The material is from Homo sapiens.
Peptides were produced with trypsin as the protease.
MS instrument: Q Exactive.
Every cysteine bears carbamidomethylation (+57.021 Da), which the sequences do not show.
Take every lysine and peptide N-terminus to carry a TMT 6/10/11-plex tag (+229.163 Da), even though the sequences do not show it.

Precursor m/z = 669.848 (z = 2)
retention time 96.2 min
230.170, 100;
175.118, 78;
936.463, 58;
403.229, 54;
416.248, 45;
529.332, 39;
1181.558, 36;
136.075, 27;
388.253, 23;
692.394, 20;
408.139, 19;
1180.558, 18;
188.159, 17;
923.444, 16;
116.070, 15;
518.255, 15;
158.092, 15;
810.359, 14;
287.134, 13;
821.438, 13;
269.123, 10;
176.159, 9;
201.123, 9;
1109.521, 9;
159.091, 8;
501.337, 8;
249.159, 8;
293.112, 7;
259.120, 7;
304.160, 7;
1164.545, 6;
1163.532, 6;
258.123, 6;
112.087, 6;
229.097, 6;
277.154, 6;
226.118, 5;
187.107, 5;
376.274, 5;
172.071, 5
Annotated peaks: 230.17 = tag ion, 175.12 = y1, 936.46 = b5, 403.23 = y3, 416.25 = b1, 529.33 = b2, 136.08 = Imm-Y, 388.25 = a1, 692.39 = b3, 408.14 = internal YED, 923.44 = y7, 518.26 = y4, 158.09 = y1-NH3, 810.36 = y6, 287.13 = y2-NH3, 821.44 = b4, 159.09 = Imm-W, 501.34 = a2, 249.16 = internal IY-CO, 293.11 = internal YE, 304.16 = y2, 112.09 = Imm-R-NH3, 277.15 = internal IY
Match: WIYEDVER [0.99]
Chemical formula: C59[13C]4H92N13[15N]O18
Precursor neutral mass: 1337.681 Da
Stretches of unproven order: none